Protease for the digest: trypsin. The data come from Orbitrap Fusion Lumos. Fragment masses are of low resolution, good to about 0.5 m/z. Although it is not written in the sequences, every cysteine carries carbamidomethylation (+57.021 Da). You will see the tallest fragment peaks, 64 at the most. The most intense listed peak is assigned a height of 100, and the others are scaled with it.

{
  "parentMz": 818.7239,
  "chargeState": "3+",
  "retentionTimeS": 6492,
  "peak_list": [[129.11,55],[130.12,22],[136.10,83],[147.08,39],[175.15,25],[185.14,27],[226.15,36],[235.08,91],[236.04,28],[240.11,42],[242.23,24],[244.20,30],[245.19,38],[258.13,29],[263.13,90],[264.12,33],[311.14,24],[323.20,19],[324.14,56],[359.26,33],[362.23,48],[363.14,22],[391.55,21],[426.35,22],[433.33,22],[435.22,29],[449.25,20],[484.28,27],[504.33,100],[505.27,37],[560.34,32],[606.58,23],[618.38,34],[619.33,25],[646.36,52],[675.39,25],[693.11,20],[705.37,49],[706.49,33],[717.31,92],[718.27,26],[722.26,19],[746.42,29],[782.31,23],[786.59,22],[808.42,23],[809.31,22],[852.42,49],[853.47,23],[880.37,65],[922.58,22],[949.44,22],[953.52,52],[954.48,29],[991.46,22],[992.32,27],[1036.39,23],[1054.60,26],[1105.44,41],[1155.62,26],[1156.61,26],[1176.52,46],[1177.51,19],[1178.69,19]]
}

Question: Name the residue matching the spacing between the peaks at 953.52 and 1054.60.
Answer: The difference is 101.08, which corresponds to threonine (T), residue mass 101.05.

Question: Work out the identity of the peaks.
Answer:
a1 or y1-H2O 129.11
immonium Y 136.10
y1 147.08
b2-H3PO4 226.15
y2-H2O 242.23
b3-H3PO4 323.20
b2 324.14
b6^2+ 359.26
b8-H3PO4^2+ 435.22
b8^2+ 484.28
y4 504.33
y4 isotope 505.27
y5 618.38
b5 646.36
y6 705.37
b6 717.31
b6 isotope 718.27
b7-H3PO4 782.31
y7 852.42
y7 isotope 853.47
b7 880.37
b8-H2O 949.44
y8 953.52
y8 isotope 954.48
b9-H2O 1036.39
y9 1054.60
y10 1155.62

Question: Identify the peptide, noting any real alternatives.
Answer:
1. RS[Phospho]PPQAYSSSSATTTFSNPFIK 99%

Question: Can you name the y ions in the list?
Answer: y1, y4, y5, y6, y7, y8, y9 and y10.